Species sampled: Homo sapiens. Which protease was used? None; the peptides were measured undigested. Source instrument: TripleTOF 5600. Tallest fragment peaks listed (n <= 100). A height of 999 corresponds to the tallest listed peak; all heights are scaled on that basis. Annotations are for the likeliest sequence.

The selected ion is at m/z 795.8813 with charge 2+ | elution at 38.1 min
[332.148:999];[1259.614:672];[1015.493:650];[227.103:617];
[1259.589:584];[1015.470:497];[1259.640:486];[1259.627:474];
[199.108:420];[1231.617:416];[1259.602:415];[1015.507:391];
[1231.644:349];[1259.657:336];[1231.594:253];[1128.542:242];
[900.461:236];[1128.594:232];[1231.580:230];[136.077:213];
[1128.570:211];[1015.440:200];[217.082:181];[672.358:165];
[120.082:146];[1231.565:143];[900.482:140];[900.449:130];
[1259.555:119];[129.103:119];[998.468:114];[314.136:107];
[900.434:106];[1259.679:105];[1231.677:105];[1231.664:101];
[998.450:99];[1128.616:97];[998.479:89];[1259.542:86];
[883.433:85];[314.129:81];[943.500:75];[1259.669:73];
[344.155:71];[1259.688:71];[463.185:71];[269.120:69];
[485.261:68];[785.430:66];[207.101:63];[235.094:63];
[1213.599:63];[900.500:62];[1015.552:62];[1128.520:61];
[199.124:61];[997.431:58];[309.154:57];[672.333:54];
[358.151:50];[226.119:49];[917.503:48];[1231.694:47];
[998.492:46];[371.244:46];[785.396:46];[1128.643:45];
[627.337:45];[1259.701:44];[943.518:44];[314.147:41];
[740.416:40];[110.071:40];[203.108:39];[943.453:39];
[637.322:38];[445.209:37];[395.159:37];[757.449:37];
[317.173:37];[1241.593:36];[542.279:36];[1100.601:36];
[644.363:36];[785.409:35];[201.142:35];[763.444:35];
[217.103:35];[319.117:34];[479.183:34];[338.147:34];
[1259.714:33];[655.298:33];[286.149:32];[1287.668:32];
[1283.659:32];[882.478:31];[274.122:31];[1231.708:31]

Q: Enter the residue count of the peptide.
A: 13 residues in total.

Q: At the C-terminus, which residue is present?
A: Serine, S.

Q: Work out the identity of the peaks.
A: y2+ +ES at 235.09; y3+ +P at 332.15; y4+ +M at 463.19; b2+ +RE at 286.15; b5+ +LSW at 672.36; b6+ +L at 785.43; b7+ +D at 900.46; b8+ +D at 1015.49; b9+ +L at 1128.57; b10+ +M at 1259.61; y2-H2O+ at 217.08; y3-H2O+ at 314.14; b2-NH3+ at 269.12; b7-NH3+ at 883.43; b8-NH3+ at 998.45; b10-H2O+ at 1241.59; a3+ at 371.24; a5+ at 644.36; a6+ at 757.45; a10+ at 1231.62

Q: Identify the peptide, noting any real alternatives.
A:
1. RELSWLDDLMPES - 0.99

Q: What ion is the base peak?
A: m/z 332.148 is identified as y3+, representing the last 3 residues (PES), charge 1+.